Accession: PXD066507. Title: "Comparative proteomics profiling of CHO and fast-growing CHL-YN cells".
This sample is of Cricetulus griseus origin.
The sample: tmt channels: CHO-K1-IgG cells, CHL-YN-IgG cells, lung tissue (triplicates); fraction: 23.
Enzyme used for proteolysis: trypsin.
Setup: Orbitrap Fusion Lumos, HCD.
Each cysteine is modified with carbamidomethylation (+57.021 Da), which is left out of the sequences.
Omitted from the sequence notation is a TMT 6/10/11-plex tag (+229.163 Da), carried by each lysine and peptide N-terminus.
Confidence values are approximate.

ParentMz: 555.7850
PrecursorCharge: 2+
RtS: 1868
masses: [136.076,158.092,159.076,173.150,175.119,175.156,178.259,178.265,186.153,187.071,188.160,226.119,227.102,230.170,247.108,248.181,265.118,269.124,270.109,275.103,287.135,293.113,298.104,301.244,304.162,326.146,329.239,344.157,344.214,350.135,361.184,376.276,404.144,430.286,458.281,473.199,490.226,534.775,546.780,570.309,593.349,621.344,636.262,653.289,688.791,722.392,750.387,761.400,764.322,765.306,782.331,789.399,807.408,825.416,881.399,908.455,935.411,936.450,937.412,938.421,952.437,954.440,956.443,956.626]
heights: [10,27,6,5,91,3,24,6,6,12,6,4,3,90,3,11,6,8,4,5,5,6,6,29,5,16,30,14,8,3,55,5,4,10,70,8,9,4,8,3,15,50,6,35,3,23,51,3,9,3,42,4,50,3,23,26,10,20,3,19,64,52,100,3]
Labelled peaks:
175.119  y1 +R
304.162  y2 +E
361.184  y3 +G
490.226  y4 +E
653.289  y5 +Y
782.331  y6 +E
329.239  b1 +V
458.281  b2 +E
621.344  b3 +Y
750.387  b4 +E
807.408  b5 +G
936.450  b6 +E
158.092  y1-NH3
287.135  y2-NH3
344.157  y3-NH3
473.199  y4-NH3
636.262  y5-NH3
764.322  y6-H2O
765.306  y6-NH3
789.399  b5-H2O
301.244  a1
430.286  a2
593.349  a3
722.392  a4
908.455  a6
546.780  precursor-H2O++
159.076  internal EG-CO
187.071  internal EG
265.118  internal EY-CO
275.103  internal EY-H2O
293.113  internal EY
350.135  internal YEG
136.076  imm Y
230.170  whole tag
Peptide: VEYEGER
Reliability: very strong
Other possibilities: none close
Chemical formula: C45[13C]4H76N11[15N]O17
Calculated mass: 1109.5556 Da
Intensity explained: 67%
Backbone bonds with an ion: 6 of 6
Precursor neutral mass: 1109.555 Da
Order not shown by the fragments: none